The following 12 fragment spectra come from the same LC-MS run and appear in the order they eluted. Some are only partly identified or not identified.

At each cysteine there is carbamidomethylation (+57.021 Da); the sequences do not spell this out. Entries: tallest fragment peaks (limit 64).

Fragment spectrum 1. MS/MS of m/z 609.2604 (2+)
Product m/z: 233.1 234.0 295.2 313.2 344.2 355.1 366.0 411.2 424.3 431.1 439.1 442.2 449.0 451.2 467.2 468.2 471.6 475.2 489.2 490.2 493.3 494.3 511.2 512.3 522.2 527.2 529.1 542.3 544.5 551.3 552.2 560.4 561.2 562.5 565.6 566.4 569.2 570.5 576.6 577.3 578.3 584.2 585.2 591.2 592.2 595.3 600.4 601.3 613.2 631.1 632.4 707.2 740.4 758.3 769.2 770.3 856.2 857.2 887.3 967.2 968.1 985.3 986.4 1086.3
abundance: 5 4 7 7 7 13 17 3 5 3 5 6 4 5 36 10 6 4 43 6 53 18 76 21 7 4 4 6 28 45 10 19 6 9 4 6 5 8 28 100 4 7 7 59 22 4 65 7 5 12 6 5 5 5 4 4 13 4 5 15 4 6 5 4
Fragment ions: 489.2 -> y_5, 769.2 -> y_7, 856.2 -> y_8, 985.3 -> y_9, 493.3 -> y_9^2, 1086.3 -> y_10, 233.1 -> b_2, 449.0 -> b_4, 584.2 -> y_6-H2O, 758.3 -> y_8-H3PO4, 344.2 -> b_3-H2O, 431.1 -> b_4-H2O, 631.1 -> b_6-H3PO4, 560.4 -> p-H3PO4^2, 600.4 -> p-H2O^2, 490.2 -> y_5 M+1, 857.2 -> y_8 M+1
Top candidate: MTESS[Phospho]LPSASK
How sure: 0.50
Alternatives: MTESSLPS[Phospho]ASK - 0.25; MTES[Phospho]SLPSASK - 0.15
The doubt is over which residue is modified.
Observed mass: 1216.506 Da

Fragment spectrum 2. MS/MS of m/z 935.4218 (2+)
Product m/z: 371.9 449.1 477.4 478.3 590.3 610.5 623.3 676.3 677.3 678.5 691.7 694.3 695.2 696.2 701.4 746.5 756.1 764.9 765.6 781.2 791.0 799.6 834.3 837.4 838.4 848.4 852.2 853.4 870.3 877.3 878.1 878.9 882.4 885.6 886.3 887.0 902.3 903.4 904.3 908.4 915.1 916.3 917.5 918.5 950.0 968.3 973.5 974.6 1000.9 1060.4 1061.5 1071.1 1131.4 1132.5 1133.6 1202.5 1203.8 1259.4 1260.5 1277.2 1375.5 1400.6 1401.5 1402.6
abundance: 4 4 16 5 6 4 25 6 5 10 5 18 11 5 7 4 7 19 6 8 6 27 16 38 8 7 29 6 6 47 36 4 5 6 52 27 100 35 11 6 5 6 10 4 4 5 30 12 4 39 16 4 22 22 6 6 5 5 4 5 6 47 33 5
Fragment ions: 590.3 -> y_5, 677.3 -> y_6, 902.3 -> y_8, 973.5 -> y_9, 1060.4 -> y_10, 1131.4 -> y_11, 1202.5 -> y_12, 1400.6 -> y_14, 764.9 -> y_15^2, 852.2 -> y_17^2, 968.3 -> b_10, 371.9 -> b_4-H3PO4, 870.3 -> b_10-H3PO4, 1375.5 -> b_14-H2O, 886.3 -> p-H3PO4^2, 903.4 -> y_8 M+1, 974.6 -> y_9 M+1, 1061.5 -> y_10 M+1, 1401.5 -> y_14 M+1
Top candidate: S[Phospho]SSQPTAASAPQSLSSQR
How sure: 0.65
Alternatives: SSS[Phospho]QPTAASAPQSLSSQR - 0.20; SS[Phospho]SQPTAASAPQSLSSQR - 0.10
The doubt is over which residue is modified.
Observed mass: 1868.829 Da

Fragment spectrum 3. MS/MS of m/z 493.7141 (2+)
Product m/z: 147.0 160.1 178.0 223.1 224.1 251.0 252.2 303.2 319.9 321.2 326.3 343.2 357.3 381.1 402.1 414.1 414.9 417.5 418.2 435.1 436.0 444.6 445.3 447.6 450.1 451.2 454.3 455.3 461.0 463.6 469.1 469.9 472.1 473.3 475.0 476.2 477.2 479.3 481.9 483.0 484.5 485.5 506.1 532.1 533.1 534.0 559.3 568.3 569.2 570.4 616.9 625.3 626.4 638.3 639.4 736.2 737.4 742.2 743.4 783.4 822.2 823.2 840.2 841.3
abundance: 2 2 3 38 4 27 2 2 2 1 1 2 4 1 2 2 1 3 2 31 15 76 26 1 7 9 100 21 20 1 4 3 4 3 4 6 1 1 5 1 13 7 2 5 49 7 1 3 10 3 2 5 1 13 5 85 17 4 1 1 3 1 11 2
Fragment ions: 357.3 -> y_3, 454.3 -> y_4, 569.2 -> y_5, 736.2 -> y_6, 450.1 -> y_7^2, 251.0 -> b_2, 533.1 -> b_4, 840.2 -> b_7, 638.3 -> y_6-H3PO4, 435.1 -> b_4-H3PO4, 532.1 -> b_5-H3PO4, 742.2 -> b_7-H3PO4, 822.2 -> b_7-H2O, 223.1 -> a_2, 444.6 -> p-H3PO4^2, 484.5 -> p-H2O^2, 455.3 -> y_4 M+1, 534.0 -> b_4 M+1, 570.4 -> y_5 M+1, 639.4 -> y_6-H3PO4 M+1, 737.4 -> y_6 M+1, 743.4 -> b_7-H3PO4 M+1, 823.2 -> b_7-H2O M+1, 841.3 -> b_7 M+1
Top candidate: SYS[Phospho]DPPLK
How sure: 0.99
Modified residues: phosphorylation on S3
Chemical formula: C41H64N9O17P
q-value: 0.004
Observed mass: 985.414 Da

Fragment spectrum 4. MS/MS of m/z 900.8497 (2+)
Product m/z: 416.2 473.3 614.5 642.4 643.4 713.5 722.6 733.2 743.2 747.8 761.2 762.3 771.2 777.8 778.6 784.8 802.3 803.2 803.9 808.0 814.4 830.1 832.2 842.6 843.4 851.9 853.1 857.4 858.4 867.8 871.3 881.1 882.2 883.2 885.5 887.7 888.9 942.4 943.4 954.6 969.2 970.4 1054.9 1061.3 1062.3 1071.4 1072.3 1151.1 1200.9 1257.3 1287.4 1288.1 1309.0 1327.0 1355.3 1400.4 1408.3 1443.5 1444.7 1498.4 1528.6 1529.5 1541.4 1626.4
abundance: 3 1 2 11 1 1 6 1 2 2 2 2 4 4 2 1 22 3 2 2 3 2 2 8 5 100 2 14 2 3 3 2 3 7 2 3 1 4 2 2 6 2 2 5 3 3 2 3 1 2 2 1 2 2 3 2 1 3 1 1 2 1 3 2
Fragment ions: 416.2 -> y_3, 642.4 -> y_5, 802.3 -> y_6, 969.2 -> y_7, 1355.3 -> y_11, 1541.4 -> y_13, 771.2 -> y_13^2, 761.2 -> b_7, 871.3 -> y_7-H3PO4, 942.4 -> y_8-H3PO4, 1071.4 -> y_9-H3PO4, 1257.3 -> y_11-H3PO4, 1443.5 -> y_13-H3PO4, 814.4 -> b_8-H2O, 1061.3 -> b_10-H3PO4, 1287.4 -> b_12-H3PO4, 1400.4 -> b_13-H3PO4, 1528.6 -> b_14-H3PO4, 851.9 -> p-H3PO4^2, 643.4 -> y_5 M+1, 803.2 -> y_6 M+1, 943.4 -> y_8-H3PO4 M+1, 1062.3 -> b_10-H3PO4 M+1, 1072.3 -> y_9-H3PO4 M+1, 1444.7 -> y_13-H3PO4 M+1, 1529.5 -> b_14-H3PO4 M+1
Top candidate: VCGEGEEAS[Phospho]CPELQR
How sure: 0.99
Modified residues: phosphorylation on S9
Chemical formula: C67H110N21O31PS2
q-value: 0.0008
Observed mass: 1799.685 Da

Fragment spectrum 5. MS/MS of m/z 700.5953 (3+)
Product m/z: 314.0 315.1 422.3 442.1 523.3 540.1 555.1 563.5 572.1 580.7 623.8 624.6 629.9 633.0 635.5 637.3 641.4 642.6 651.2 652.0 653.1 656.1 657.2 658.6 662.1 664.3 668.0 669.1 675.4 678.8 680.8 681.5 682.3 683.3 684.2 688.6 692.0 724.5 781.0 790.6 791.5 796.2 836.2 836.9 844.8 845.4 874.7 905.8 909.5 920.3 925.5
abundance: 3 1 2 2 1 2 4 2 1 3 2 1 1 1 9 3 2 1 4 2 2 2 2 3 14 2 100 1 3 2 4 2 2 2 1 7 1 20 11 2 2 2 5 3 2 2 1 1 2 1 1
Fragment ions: 422.3 -> y_3, 580.7 -> y_9^2, 637.3 -> y_10^2, 680.8 -> y_11^2, 724.5 -> y_12^2, 781.0 -> y_13^2, 844.8 -> y_14^2, 909.5 -> y_15^2, 675.4 -> y_12-H3PO4^2, 314.0 -> b_3-H3PO4, 555.1 -> b_5-H3PO4, 635.5 -> b_5-H2O, 668.0 -> p-H3PO4^3
Top candidate: S[Phospho]DEQLSSLDRDS[Phospho]GQCSR
How sure: 0.65
Alternatives: S[Phospho]DEQLSSLDRDSGQCS[Phospho]R - 0.30
The doubt is over which residue is modified.
Observed mass: 2098.764 Da

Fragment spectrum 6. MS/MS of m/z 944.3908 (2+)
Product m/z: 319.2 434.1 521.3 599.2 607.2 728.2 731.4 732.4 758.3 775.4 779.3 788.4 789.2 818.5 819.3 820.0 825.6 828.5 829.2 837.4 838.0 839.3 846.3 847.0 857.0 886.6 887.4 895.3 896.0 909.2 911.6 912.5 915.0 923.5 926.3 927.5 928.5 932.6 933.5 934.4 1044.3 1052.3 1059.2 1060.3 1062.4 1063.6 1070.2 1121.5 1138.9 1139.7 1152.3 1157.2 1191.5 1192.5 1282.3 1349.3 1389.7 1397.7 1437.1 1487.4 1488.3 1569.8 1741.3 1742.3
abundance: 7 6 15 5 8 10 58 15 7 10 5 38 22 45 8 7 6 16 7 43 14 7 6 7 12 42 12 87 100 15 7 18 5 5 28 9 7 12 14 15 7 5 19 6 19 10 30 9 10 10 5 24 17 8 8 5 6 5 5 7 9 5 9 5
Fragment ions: 319.2 -> y_3, 434.1 -> y_4, 521.3 -> y_5, 731.4 -> y_7, 818.5 -> y_8, 933.5 -> y_9, 1062.4 -> y_10, 1191.5 -> y_11, 1487.4 -> y_13, 837.4 -> y_15^2, 1070.2 -> b_9, 1389.7 -> y_13-H3PO4, 788.4 -> y_15-H3PO4^2, 828.5 -> y_15-H2O^2, 599.2 -> b_6-H3PO4, 728.2 -> b_7-H3PO4, 1052.3 -> b_9-H2O, 1349.3 -> b_12-H2O, 895.3 -> p-H3PO4^2, 732.4 -> y_7 M+1, 819.3 -> y_8 M+1, 1063.6 -> y_10 M+1, 1192.5 -> y_11 M+1
Top candidate: TIADS[Phospho]EEEDSPLSDTAK
How sure: 0.99
Modified residues: phosphorylation on S5
Chemical formula: C73H119N18O38P
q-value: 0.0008
Observed mass: 1886.767 Da

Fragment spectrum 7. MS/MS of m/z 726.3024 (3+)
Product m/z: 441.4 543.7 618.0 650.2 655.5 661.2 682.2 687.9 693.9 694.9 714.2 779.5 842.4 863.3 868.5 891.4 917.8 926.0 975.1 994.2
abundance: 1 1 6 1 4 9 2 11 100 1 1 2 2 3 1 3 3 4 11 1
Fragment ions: 863.3 -> y_15^2, 891.4 -> y_16^2, 975.1 -> y_17^2, 687.9 -> y_18^3, 926.0 -> y_17-H3PO4^2, 618.0 -> y_17-H3PO4^3, 693.9 -> p-H3PO4^3
Top candidate: DLS[Phospho]GS[Phospho]EEDVADEKAPVIDK
How sure: 0.90
Modified residues: phosphorylation on S3 and phosphorylation on S5
Chemical formula: C84H139N21O42P2
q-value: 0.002
Observed mass: 2175.885 Da

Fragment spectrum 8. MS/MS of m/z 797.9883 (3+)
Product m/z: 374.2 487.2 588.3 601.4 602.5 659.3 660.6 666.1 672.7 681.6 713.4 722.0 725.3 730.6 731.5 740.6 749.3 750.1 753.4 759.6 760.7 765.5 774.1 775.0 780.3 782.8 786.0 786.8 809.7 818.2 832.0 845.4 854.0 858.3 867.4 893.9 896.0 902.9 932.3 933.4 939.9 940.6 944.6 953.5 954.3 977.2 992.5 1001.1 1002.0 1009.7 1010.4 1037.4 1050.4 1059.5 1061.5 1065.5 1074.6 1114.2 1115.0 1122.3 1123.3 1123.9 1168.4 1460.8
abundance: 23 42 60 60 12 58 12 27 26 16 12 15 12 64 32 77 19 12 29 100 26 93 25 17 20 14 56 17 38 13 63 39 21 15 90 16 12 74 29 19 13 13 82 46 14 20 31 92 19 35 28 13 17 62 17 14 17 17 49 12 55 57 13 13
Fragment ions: 374.2 -> y_3, 487.2 -> y_4, 588.3 -> y_5, 659.3 -> y_6, 845.4 -> y_8, 932.3 -> y_9, 1061.5 -> y_10, 939.9 -> y_16^2, 1168.4 -> b_10, 666.1 -> b_11^2, 730.6 -> b_12^2, 774.1 -> b_13^2, 832.0 -> b_14^2, 867.4 -> b_15^2, 902.9 -> b_16^2, 953.5 -> b_17^2, 1009.7 -> b_18^2, 1059.5 -> b_19^2, 1123.9 -> b_20^2, 713.4 -> y_7-NH3, 681.6 -> b_12-H3PO4^2, 725.3 -> b_13-H3PO4^2, 782.8 -> b_14-H3PO4^2, 818.2 -> b_15-H3PO4^2, 858.3 -> b_15-H2O^2, 854.0 -> b_16-H3PO4^2, 893.9 -> b_16-H2O^2, 1050.4 -> b_19-H2O^2, 1074.6 -> b_20-H3PO4^2, 765.5 -> p-H3PO4^3, 933.4 -> y_9 M+1
Top candidate: TGS[Phospho]TSS[Phospho]KEDDYESDAATIVQK
How sure: 0.15
Alternatives: TGS[Phospho]TSSKEDDY[Phospho]ESDAATIVQK - 0.15; T[Phospho]GSTSS[Phospho]KEDDYESDAATIVQK - 0.10; TGSTS[Phospho]S[Phospho]KEDDYESDAATIVQK - 0.10; other - 0.50
The doubt is over which residue is modified.
Observed mass: 2390.943 Da

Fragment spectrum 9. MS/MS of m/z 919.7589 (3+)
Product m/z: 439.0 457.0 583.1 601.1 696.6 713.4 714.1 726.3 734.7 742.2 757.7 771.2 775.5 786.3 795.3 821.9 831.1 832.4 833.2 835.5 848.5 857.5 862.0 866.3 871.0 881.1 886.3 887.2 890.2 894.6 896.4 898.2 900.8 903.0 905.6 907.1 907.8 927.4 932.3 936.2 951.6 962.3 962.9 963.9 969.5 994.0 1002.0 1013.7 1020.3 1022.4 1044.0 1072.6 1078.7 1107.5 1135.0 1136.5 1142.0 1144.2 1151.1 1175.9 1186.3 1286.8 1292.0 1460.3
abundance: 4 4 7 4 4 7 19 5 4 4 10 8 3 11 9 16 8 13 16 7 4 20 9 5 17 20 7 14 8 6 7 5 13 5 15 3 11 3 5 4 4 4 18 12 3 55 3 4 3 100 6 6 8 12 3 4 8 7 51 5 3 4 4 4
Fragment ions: 757.7 -> y_15^2, 786.3 -> y_16^2, 821.9 -> y_17^2, 857.5 -> y_18^2, 900.8 -> y_19^2, 994.0 -> y_21^2, 1022.4 -> y_22^2, 1107.5 -> y_24^2, 1151.1 -> y_25^2, 886.3 -> b_9, 862.0 -> b_19^2, 905.6 -> b_20^2, 1135.0 -> b_25^2, 1292.0 -> b_28^2, 833.2 -> y_27-H2O^3, 887.2 -> p-H3PO4^3
Top candidate: [Acetyl]-AETLSGLGDASAAGAAAVS[Phospho]SAASETGTRR
How sure: 0.35
Alternatives: [Acetyl]-AETLSGLGDASAAGAAAVSS[Phospho]AASETGTRR - 0.30; [Acetyl]-AETLSGLGDASAAGAAAVSSAAS[Phospho]ETGTRR - 0.15; [Acetyl]-AETLSGLGDASAAGAAAVSSAASET[Phospho]GTRR - 0.05; other - 0.15
The doubt is over which residue is modified.
Observed mass: 2756.255 Da

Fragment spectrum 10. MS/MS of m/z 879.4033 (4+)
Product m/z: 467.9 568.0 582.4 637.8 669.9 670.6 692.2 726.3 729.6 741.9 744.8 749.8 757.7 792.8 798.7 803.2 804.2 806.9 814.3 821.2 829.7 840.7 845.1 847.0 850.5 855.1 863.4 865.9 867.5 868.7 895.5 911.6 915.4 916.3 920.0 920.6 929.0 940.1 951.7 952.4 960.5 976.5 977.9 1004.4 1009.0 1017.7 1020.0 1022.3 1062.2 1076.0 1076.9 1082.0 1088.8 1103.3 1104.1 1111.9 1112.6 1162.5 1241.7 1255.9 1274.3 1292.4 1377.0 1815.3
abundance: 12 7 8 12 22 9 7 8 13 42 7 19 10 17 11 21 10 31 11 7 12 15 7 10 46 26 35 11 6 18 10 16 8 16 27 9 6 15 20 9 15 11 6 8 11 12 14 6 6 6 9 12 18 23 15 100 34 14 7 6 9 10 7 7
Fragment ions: 669.9 -> y_12^2, 749.8 -> y_13^2, 806.9 -> y_14^2, 920.0 -> y_16^2, 976.5 -> y_17^2, 1020.0 -> y_18^2, 1111.9 -> y_20^2, 741.9 -> y_20^3, 1162.5 -> y_21^2, 1292.4 -> b_12, 895.5 -> b_17^2, 952.4 -> b_18^2, 1009.0 -> b_19^2, 1088.8 -> b_20^2, 863.4 -> y_15^2 or y_24-H3PO4^3, 855.1 -> p-H3PO4^4
Top candidate: AQAPTS[Phospho]PPCNSTPSSLLLNCSPSLS[Phospho]PLHPAPR
How sure: 0.40
Alternatives: AQAPTS[Phospho]PPCNSTPSSLLLNCS[Phospho]PSLSPLHPAPR - 0.25; AQAPTS[Phospho]PPCNSTPSSLLLNCSPS[Phospho]LSPLHPAPR - 0.10; AQAPT[Phospho]SPPCNSTPSSLLLNCSPSLS[Phospho]PLHPAPR - 0.05; other - 0.20
The doubt is over which residue is modified.
Observed mass: 3513.584 Da

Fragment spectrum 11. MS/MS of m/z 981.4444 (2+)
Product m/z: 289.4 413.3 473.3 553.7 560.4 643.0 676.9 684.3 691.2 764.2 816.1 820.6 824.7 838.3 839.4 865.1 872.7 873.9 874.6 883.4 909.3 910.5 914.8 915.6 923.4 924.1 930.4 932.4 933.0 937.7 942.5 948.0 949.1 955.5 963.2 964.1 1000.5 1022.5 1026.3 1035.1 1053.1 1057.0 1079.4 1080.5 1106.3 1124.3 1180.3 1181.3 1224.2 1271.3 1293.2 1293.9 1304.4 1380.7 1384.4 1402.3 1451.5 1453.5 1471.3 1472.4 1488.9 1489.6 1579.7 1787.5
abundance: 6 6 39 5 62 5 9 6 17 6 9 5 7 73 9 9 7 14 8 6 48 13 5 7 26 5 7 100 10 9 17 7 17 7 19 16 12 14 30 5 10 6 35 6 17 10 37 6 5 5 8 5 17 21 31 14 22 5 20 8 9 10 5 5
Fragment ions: 473.3 -> y_4, 560.4 -> y_5, 691.2 -> y_6, 838.3 -> y_7, 909.3 -> y_8, 1022.5 -> y_9, 1079.4 -> y_10, 1180.3 -> y_11, 1380.7 -> y_13, 1451.5 -> y_14, 1579.7 -> y_15, 873.9 -> y_16^2, 937.7 -> y_17^2, 883.4 -> b_8, 1124.3 -> b_11, 1271.3 -> b_12, 1402.3 -> b_13, 1489.6 -> b_14, 1787.5 -> b_17, 413.3 -> b_4-H3PO4, 684.3 -> b_7-H3PO4, 764.2 -> b_7-H2O, 923.4 -> b_9-NH3, 955.5 -> b_10-H3PO4, 1026.3 -> b_11-H3PO4, 1106.3 -> b_11-H2O, 1304.4 -> b_13-H3PO4, 1384.4 -> b_13-H2O, 865.1 -> b_8-H2O or y_16-H2O^2, 932.4 -> p-H3PO4^2, 839.4 -> y_7 M+1, 910.5 -> y_8 M+1, 1080.5 -> y_10 M+1, 1181.3 -> y_11 M+1
Top candidate: SQS[Phospho]QASLTGLAFMSPSNR
How sure: 0.90
Alternatives: S[Phospho]QSQASLTGLAFMSPSNR - 0.05
The doubt is over which residue is modified.
Modified residues: phosphorylation on S3
Chemical formula: C78H129N24O31PS
Observed mass: 1960.874 Da

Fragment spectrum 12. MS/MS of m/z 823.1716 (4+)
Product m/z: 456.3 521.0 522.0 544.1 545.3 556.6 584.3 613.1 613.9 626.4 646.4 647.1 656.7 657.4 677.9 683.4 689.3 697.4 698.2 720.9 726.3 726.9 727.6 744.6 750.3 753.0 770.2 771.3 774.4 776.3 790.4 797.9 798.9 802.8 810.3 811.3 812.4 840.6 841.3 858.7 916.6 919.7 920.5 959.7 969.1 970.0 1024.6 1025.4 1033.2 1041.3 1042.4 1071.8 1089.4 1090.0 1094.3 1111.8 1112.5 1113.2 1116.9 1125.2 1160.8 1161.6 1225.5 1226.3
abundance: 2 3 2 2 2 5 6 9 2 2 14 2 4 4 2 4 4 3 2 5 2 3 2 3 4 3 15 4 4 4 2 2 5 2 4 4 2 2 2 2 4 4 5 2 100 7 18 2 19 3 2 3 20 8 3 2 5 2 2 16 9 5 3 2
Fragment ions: 969.1 -> y_18^2, 646.4 -> y_18^3, 1033.2 -> y_19^2, 1089.4 -> y_20^2, 1125.2 -> y_21^2, 1160.8 -> y_22^2, 657.4 -> b_6, 770.2 -> b_7, 1112.5 -> b_11, 771.3 -> b_7 M+1
Top candidate: TEEAILISLAALQPGLTQVGS[Phospho]RPAS[Phospho]PLSGPR
How sure: 0.35
Alternatives: TEEAILISLAALQPGLTQVGSRPAS[Phospho]PLS[Phospho]GPR - 0.20; TEEAILISLAALQPGLT[Phospho]QVGSRPAS[Phospho]PLSGPR - 0.20; other - 0.25
The doubt is over which residue is modified.
Observed mass: 3288.657 Da

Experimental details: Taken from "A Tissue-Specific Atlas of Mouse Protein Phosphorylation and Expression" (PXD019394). The sample derives from Mus musculus. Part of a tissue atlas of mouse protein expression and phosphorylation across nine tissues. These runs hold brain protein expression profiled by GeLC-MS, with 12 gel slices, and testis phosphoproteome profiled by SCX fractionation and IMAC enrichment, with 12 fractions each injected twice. Recorded for this sample: run type: fraction series; material: testis; extract: phosphopeptides, SCX-IMAC enrichment; fraction: 4. Proteins were proteolysed with trypsin. Instrument: LTQ Orbitrap, CID. Fragments were measured at unit resolution, so match them within 0.5 m/z.